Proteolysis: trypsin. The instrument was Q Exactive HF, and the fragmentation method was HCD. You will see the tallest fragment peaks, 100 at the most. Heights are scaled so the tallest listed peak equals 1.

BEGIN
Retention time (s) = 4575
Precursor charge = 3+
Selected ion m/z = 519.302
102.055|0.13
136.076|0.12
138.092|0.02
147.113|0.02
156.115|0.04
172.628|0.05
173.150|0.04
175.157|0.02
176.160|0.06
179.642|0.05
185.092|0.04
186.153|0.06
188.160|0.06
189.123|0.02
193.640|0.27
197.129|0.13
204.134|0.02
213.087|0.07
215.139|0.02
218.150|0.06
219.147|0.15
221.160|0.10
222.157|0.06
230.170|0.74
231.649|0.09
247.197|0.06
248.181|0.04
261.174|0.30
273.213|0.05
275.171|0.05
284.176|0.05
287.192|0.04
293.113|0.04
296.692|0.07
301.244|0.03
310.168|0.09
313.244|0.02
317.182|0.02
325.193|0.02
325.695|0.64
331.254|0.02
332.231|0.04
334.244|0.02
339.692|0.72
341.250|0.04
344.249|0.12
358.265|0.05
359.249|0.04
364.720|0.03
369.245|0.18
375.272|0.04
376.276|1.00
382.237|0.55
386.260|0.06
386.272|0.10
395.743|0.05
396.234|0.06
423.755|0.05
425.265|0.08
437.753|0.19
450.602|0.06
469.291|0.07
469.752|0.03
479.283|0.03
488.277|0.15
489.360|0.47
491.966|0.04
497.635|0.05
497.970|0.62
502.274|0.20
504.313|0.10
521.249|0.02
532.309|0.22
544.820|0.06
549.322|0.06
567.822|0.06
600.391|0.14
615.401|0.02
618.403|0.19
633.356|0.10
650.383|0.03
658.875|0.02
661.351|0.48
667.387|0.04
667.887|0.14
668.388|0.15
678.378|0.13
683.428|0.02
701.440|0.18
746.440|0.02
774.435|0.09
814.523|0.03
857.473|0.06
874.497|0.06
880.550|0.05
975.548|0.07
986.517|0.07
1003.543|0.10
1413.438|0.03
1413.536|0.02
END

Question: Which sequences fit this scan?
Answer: [+229.1629]-RYEIM[+15.9949]EIK[+229.1629]
Confidence in the match: 99%
Alternative assignments: none close

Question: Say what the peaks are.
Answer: 102.055 imm. E; 136.076 imm. Y; 193.640 b1^2+; 230.170 whole tag; 275.171 b2^2+; 339.692 b3^2+; 358.265 y1-H2O; 359.249 y1-NH3; 376.276 y1; 386.272 b1; 396.234 b4^2+; 469.752 b5^2+; 489.360 y2; 497.970 p-CH4SO^3+; 532.309 b2-NH3; 600.391 y3-H2O; 618.403 y3; 650.383 a3; 661.351 b3-NH3; 678.378 b3; 701.440 y4-CH4SO; 774.435 b4-NH3; 814.523 y5-CH4SO; 874.497 b5-CH4SO; 1003.543 b6-CH4SO

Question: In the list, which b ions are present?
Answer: b1, b2, b3, b4 and b5.

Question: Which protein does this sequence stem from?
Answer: Light harvesting protein (Lhcf30_1, R1BVJ8), residues 60 to 67 (shared; other genes: 5).